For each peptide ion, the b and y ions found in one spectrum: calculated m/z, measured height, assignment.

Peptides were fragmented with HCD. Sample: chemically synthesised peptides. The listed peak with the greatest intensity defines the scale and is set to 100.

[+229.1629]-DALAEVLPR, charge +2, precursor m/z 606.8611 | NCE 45
175.12	33	y1
272.17	44	y2
345.20	43	b1
385.26	9	y3
416.23	36	b2
484.32	26	y4
529.32	43	b3
600.36	53	b4
613.37	4	y5
684.40	7	y6
729.40	100	b5
797.49	4	y7
828.47	19	b6
868.53	24	y8
941.55	2	b7
1038.60	2	b8

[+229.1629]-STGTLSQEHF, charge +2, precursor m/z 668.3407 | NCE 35
303.15	100	y2
317.20	11	b1
576.32	57	b4
585.80	30	b9^2
689.40	69	b5
776.44	63	b6
904.49	49	b7
1033.54	100	b8

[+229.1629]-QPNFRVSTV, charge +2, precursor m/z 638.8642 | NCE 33
219.13	7	y2
306.17	4	y3
358.23	100	b1
405.23	1	y4
436.75	24	b5^2
455.28	1	b2
486.28	4	b6^2
529.80	7	b7^2
561.34	2	y5
569.32	12	b3
580.32	16	b8^2
708.40	2	y6
716.39	5	b4
822.45	1	y7
919.50	84	y8

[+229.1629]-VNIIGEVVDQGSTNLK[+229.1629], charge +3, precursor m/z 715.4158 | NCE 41
329.24	18	b1
376.28	76	y1
443.28	28	b2
489.36	32	y2
556.37	58	b3
603.40	22	y3
669.45	38	b4
704.45	16	y4
726.47	35	b5
791.48	12	y5
848.50	22	y6
855.51	100	b6
954.58	33	b7
976.56	3	y7
1053.65	6	b8
1091.59	8	y8
1168.68	7	b9
1190.66	2	y9

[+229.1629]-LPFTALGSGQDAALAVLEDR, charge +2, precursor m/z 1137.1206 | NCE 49
175.12	69	y1
290.15	30	y2
343.25	100	b1
419.19	6	y3
440.31	9	b2
532.27	9	y4
587.38	12	b3
631.34	6	y5
688.42	16	b4
702.38	6	y6
759.46	22	b5
815.46	4	y7
872.54	8	b6
886.50	4	y8
929.57	6	b7
957.54	22	y9
1016.60	2	b8
1072.56	2	y10
1073.62	2	b9
1257.64	2	y12
1344.68	1	y13
1401.70	2	y14

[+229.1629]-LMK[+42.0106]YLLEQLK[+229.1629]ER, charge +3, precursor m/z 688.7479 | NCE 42
175.12	66	y1
304.16	8	y2
322.70	12	b3^2
343.25	52	b1
387.76	5	y4^2
404.24	7	b4^2
451.78	32	y5^2
460.78	4	b5^2
474.29	30	b2
516.31	5	y6^2
629.39	4	y8^2
644.40	100	b3
661.42	17	y3
710.92	12	y9^2
774.50	11	y4
795.97	19	y10^2
807.46	66	b4
861.49	19	y11^2
902.56	17	y5
920.55	48	b5
945.56	13	b11^2
1031.60	26	y6
1033.63	14	b6
1144.69	22	y7
1162.67	12	b7
1257.77	14	y8
1290.73	7	b8
1420.84	12	y9
1590.94	6	y10

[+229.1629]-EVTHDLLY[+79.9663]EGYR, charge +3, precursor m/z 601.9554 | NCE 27
175.12	4	y1
338.18	3	y2
348.70	18	b4^2
359.21	1	b1
395.20	8	y3
406.21	100	b5^2
440.68	3	y6^2
458.28	3	b2
462.75	56	b6^2
497.23	3	y7^2
519.30	21	b7^2
524.25	8	y4
559.33	14	b3
623.27	7	y9^2
640.81	13	b8^2
696.39	4	b4
705.33	7	b9^2
733.84	6	b10^2
767.28	29	y5
811.41	3	b5
815.37	1	b11^2
880.36	27	y6
924.50	1	b6
993.44	15	y7
1108.47	11	y8

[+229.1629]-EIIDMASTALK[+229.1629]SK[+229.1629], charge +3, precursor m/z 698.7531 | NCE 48
359.21	100	b1
376.28	23	y1
410.79	3	y3^2
463.31	29	y2
467.33	3	y4^2
472.30	46	b2
502.85	3	y5^2
553.37	2	y6^2
585.38	14	b3
596.89	2	y7^2
632.41	1	y8^2
697.93	2	y9^2
700.41	67	b4
755.44	1	y10^2
820.57	6	y3
831.45	15	b5
902.49	7	b6
989.52	4	b7
1004.69	2	y5
1090.57	2	b8
1105.73	1	y6
1161.60	2	b9
1192.77	2	y7

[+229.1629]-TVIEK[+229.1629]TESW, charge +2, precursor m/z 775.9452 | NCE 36
205.10	6	y1
292.13	8	y2
331.22	97	b1
430.29	100	b2
515.34	26	b5^2
543.37	69	b3
565.86	24	b6^2
630.38	74	b7^2
672.41	74	b4
673.90	45	b8^2
879.48	46	y5
1008.52	41	y6
1121.60	40	y7
1220.67	29	y8

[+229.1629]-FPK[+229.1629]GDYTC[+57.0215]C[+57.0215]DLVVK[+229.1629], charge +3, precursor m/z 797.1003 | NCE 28
376.28	36	y1
377.24	29	b1
416.28	5	b3^2
444.79	2	b4^2
475.34	43	y2
502.30	100	b5^2
574.41	24	y3
583.83	10	b6^2
634.36	14	b7^2
687.50	30	y4
714.37	17	b8^2
794.39	10	b9^2
802.52	9	y5
851.90	68	b10^2
908.44	28	b11^2
957.98	26	b12^2
962.55	6	y6
1003.60	2	b5
1007.03	31	y13^2
1122.58	4	y7
1223.63	2	y8
1267.71	1	b7
1386.70	8	y9

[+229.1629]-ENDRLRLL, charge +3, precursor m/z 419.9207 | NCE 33
132.10	36	y1
245.19	14	y2
335.74	100	y5^2
359.21	43	b1
372.70	43	b4^2
401.29	50	y3
429.24	7	b5^2
450.27	36	y7^2
473.26	29	b2
507.29	14	b6^2
514.37	64	y4
563.83	14	b7^2
588.28	86	b3

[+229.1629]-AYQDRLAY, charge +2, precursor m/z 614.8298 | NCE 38
182.08	48	y1
253.12	31	y2
301.21	52	b1
432.23	98	b5^2
464.27	64	b2
488.77	14	b6^2
522.30	98	y4
524.29	33	b7^2
592.33	60	b3
637.33	10	y5
707.36	100	b4
765.39	14	y6
928.45	38	y7

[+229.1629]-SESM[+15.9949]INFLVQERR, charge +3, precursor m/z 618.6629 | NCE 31
166.11	100	y2^2
175.12	35	y1
294.66	3	y4^2
317.20	3	b1
331.22	11	y2
344.20	5	y5^2
400.74	5	y6^2
446.24	8	b2
460.26	3	y3
474.27	5	y7^2
531.30	5	y8^2
533.28	8	b3
587.84	5	y9^2
588.32	22	y4
680.31	22	b4
687.39	11	y5
704.87	5	y11^2
793.40	8	b5
800.47	5	y6
840.43	14	b12^2
907.44	14	b6
947.54	3	y7
1054.51	8	b7
1167.59	3	b8
1266.66	3	b9
1523.76	8	b11

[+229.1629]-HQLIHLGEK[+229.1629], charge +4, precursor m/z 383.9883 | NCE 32
184.12	16	b1^2
248.15	17	b2^2
286.84	6	b5^3
304.69	21	b3^2
338.22	1	y4^2
343.54	2	b7^3
361.23	7	b4^2
367.23	32	b1
376.28	44	y1
406.75	17	y5^2
429.76	22	b5^2
463.29	4	y6^2
495.29	21	b2
505.32	27	y2
514.81	1	b7^2
519.83	2	y7^2
562.34	100	y3
608.37	35	b3
675.42	24	y4
721.46	47	b4
812.48	4	y5